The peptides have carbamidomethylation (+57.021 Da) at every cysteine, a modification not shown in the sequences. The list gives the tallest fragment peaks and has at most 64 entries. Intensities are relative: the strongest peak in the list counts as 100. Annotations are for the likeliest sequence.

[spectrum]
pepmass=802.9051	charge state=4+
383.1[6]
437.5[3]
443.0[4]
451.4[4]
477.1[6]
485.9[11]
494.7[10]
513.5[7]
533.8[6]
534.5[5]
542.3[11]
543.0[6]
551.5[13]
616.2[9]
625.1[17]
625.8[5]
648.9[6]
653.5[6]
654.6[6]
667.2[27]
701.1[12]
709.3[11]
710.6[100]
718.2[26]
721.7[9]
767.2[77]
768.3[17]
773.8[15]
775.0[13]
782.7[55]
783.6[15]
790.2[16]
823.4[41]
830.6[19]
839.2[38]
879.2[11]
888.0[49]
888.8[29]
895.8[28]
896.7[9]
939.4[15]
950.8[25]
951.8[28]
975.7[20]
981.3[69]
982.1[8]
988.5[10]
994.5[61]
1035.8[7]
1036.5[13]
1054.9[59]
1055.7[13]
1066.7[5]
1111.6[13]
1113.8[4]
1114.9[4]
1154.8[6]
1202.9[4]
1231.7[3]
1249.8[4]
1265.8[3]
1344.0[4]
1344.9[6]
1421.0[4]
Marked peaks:
y12 2+	667.2
y13 2+ +S	710.6
y14 2+ +L	767.2
y15 2+ +L	823.4
y16 2+ +E	888.0
y17 2+ +W	981.3
y18 2+ +F	1054.9
y20 2+ +SL	1154.8
y27 3+	994.5
b9 2+	451.4
b10 +S	988.5
b10 2+	494.7
b11 2+ +L	551.5
b12 2+ +F	625.1
b13 2+ +W	718.2
b14 2+ +E	782.7
b15 2+ +L	839.2
b16 2+ +L	895.8
b17 2+ +S	939.4
y16-H2O 2+	879.2
b14-NH3 2+ or b14-H2O 2+	773.8
Top hit: NNGGGHLNHSLFWELLSPNSEEK(+8)GTVVEK(+8) - fairly high, 90%
Formula: C128[13C]12H214N36[15N]4O46
Intensity explained: 64%
Cleavages seen: 10 of 28
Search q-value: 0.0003
Taxon: Staphylococcus aureus
Stretches of unproven order: G3-H9, P18-K29

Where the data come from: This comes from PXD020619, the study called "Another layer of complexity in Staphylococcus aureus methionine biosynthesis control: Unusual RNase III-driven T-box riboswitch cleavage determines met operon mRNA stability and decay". Species of origin: Staphylococcus aureus subsp. aureus str. Newman. Sample conditions: strain: Newman; material: cells; medium: chemically defined medium without methionine; treatment: methionine addition after methionine deprivation; dose: 10 mM methionine. The protein sample was treated with trypsin for digestion. Fragment masses are of low resolution, good to about 0.5 m/z.